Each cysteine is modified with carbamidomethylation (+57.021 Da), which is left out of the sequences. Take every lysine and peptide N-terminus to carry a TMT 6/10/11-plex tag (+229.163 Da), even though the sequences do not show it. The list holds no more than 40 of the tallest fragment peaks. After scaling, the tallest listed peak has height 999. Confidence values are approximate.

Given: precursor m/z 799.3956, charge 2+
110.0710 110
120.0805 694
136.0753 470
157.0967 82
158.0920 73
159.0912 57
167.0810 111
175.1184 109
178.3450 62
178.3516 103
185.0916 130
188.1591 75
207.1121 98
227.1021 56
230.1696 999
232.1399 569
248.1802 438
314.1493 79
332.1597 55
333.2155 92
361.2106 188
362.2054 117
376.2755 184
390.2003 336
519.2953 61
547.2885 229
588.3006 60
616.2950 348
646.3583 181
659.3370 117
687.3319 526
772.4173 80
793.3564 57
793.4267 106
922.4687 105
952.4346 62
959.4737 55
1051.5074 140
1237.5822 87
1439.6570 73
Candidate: MWVFEETVN[+0.9840]GR
Confidence in the match: good
Alternatives: none in contention
Monoisotopic mass: 1596.7809 Da
Precursor mass error: -2.7 ppm
Explained intensity: 50%
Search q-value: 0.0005
Order not shown by the fragments: T7-N9
Identified fragments:
110.0710 110 n/a
120.0805 694 immonium F
136.0753 470 n/a
157.0967 82 n/a
158.0920 73 y1-NH3
159.0912 57 immonium W
167.0810 111 n/a
175.1184 109 y1
178.3450 62 n/a
178.3516 103 n/a
185.0916 130 n/a
188.1591 75 n/a
207.1121 98 n/a
227.1021 56 n/a
230.1696 999 tag ion
232.1399 569 y2
248.1802 438 n/a
314.1493 79 n/a
332.1597 55 n/a
333.2155 92 a1
361.2106 188 b1
362.2054 117 n/a
376.2755 184 n/a
390.2003 336 n/a
519.2953 61 a2
547.2885 229 b2
588.3006 60 n/a
616.2950 348 n/a
646.3583 181 b3
659.3370 117 n/a
687.3319 526 n/a
772.4173 80 n/a
793.3564 57 n/a
793.4267 106 b4
922.4687 105 b5
952.4346 62 y8
959.4737 55 n/a
1051.5074 140 b6
1237.5822 87 y10
1439.6570 73 n/a

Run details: The study covers Homo sapiens and Mus musculus. Sample details: material: patient-derived xenograft tumor; clinical group: ER-positive breast cancer; fraction: 04. Enzymatic digestion was performed using trypsin. For these measurements the instrument was LTQ Orbitrap and fragmentation was done by HCD.